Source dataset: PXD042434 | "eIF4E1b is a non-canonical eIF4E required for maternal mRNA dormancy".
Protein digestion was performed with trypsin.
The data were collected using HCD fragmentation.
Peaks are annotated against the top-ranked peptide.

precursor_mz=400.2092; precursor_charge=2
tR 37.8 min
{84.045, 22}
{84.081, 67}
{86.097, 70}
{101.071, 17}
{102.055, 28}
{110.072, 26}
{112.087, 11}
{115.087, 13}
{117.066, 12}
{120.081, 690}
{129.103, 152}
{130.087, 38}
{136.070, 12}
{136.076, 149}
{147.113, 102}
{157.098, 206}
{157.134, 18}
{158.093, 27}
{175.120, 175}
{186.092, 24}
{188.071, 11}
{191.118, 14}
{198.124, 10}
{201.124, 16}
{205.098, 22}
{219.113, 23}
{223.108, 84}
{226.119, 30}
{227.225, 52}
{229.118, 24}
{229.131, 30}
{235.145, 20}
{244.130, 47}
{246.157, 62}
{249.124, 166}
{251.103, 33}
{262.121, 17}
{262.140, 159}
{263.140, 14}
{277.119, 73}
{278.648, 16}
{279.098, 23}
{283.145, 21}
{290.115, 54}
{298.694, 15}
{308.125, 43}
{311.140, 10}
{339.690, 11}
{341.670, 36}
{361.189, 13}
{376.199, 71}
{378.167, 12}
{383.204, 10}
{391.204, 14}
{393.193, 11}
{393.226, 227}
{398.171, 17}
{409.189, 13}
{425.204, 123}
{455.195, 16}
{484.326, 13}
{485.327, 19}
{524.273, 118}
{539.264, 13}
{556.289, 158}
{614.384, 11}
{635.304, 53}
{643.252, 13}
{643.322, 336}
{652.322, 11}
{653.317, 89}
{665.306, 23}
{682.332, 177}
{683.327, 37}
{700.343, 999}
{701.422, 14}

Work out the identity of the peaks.
* 175.120 = y1 +R
* 246.157 = y2 +A
* 393.226 = y3 +F
* 556.289 = y4 +Y
* 278.648 = y4 2+
* 643.322 = y5 +S
* 700.343 = y6 +G
* 157.098 = b2 +VG
* 244.130 = b3 +S
* 158.093 = y1-NH3
* 229.131 = y2-NH3
* 376.199 = y3-NH3
* 539.264 = y4-NH3
* 682.332 = y6-H2O
* 341.670 = y6-H2O 2+
* 226.119 = b3-H2O
* 129.103 = a2
* 391.204 = prec-H2O 2+
* 191.118 = int FA-CO
* 219.113 = int FA
* 223.108 = int SY-CO
* 251.103 = int SY
* 283.145 = int YF-CO
* 290.115 = int GSY-H2O
* 308.125 = int GSY
* 311.140 = int YF
* 398.171 = int SYF
* 455.195 = int GSYF
* 112.087 = immonium R-NH3
* 120.081 = immonium F
* 136.076 = immonium Y

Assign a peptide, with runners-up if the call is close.
VGSYFAR
Certainty: confident, 99%
Other candidates: -

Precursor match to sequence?
m/z (calc) = 400.2085; error = +1.8 ppm.

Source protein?
Tudor domain-containing 6 (tdrd6, F1R237), residues 284 to 290 (not unique: other genes encoding it, 1).

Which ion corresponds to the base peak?
That peak, m/z 700.343, is y6: the last 6 residues (GSYFAR), charge 1+.